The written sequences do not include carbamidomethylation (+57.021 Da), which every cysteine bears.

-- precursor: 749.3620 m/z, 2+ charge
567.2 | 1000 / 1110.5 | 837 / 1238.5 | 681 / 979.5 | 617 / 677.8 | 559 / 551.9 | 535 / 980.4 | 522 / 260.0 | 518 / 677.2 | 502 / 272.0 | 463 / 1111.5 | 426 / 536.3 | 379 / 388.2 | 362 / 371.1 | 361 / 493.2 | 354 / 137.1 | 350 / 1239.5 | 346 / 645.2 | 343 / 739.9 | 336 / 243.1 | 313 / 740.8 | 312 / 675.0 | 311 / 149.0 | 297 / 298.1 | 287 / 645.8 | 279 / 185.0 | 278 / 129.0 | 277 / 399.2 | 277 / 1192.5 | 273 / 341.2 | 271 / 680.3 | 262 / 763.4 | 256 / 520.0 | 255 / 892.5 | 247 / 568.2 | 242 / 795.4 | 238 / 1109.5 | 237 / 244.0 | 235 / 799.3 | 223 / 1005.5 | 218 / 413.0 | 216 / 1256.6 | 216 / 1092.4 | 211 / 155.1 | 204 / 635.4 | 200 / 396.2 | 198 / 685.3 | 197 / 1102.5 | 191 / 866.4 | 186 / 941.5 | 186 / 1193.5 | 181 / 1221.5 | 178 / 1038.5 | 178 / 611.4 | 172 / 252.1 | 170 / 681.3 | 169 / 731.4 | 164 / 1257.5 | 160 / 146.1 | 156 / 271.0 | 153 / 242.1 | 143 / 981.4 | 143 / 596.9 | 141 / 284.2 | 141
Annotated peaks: y1 185.0 | b2-H2O 242.1 | b2-NH3 243.1 | b2 260.0 | y2 298.1 | b3-NH3 371.1 | b3 388.2 | y3 399.2 | y4 536.3 | y5 635.4 | y6 763.4 | y7 892.5 | y8 979.5 | y9 1110.5 | y9 isotope 1111.5 | y10-NH3 1221.5 | y10 1238.5 | y10 isotope 1239.5
Interpretation: MQQMSEQVHTLR[Label:13C(6)15N(4)], probability 0.99
Mods: a heavy SILAC label on R12
Calculated monoisotopic mass: 1496.7103 Da
Precursor mass error: -0.6 ppm
Explained intensity: 35%
Cleavages seen: 10 of 11
Protein: Golgin subfamily A member 2 (GOLGA2, Q08379)
Protein's organism: Homo sapiens
Measured neutral mass: 1496.709 Da
Stretches of unproven order: M1-Q2

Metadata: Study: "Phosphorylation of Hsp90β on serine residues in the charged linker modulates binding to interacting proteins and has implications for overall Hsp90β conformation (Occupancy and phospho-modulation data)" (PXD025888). organism=Homo sapiens. The experiment used Orbitrap Fusion as its mass spectrometer. Low-resolution MS/MS; allow 0.5 m/z on fragment masses.